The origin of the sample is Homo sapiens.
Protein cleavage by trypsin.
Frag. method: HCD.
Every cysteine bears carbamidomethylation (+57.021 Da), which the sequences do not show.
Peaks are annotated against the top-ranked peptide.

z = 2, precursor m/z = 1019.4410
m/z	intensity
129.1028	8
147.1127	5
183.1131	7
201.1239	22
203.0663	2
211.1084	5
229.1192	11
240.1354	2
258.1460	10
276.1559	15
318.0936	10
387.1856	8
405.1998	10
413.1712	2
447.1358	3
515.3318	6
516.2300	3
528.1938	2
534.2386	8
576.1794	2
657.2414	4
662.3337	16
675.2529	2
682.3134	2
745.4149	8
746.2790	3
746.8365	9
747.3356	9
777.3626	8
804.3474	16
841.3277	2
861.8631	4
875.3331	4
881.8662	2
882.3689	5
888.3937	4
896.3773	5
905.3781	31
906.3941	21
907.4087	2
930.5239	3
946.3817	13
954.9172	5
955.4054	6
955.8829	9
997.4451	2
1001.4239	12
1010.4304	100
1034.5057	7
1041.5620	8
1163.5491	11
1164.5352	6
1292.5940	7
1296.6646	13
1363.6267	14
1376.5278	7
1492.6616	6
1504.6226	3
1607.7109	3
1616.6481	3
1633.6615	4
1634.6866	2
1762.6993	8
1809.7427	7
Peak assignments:
  1010.4304 parent-H2O++
  905.3781 y_15++
  201.1239 a_2
  906.3941 y_7
  662.3337 y_5
  804.3474 y_13++
  276.1559 y_2
  1363.6267 y_11
  946.3817 b_16++
  1163.5491 y_9
  229.1192 b_2
  318.0936 int SDD
  258.1460 y_2-H2O
  405.1998 y_3
  747.3356 y_12++ isotope
  746.8365 y_12++
  534.2386 y_4
  129.1028 y_1-H2O
  387.1856 y_3-H2O
  777.3626 y_6
  1762.6993 b_15
  1292.5940 y_10
  1034.5057 y_8
  1376.5278 b_12
  1809.7427 y_15
  1492.6616 y_12
  896.3773 y_15-H2O++
  211.1084 b_2-H2O
  954.9172 y_16++
  147.1127 y_1
  882.3689 b_15++ isotope
  861.8631 y_14++
  875.3331 b_8
  1633.6615 b_14
  657.2414 b_6-H2O
  888.3937 y_7-H2O
  447.1358 int SDDE
  516.2300 y_4-H2O
  1504.6226 b_13
  746.2790 b_7
  1607.7109 y_13
  1616.6481 b_14-NH3
  675.2529 b_6
  413.1712 b_4-H2O
  881.8662 b_15++
  203.0663 int SD
  682.3134 y_11++
  528.1938 b_5-H2O
Sequences that fit:
1. EVSDDEAEEKEDKEEEK | 99%
Molecular formula: C81H128N20O41
Calculated monoisotopic mass: 2036.8546 Da
Precursor error: +6.3 ppm
Matched intensity: 84%
Bond coverage: 16 of 16
Protein: Heat shock protein HSP 90-alpha (HSP90AA1, P07900)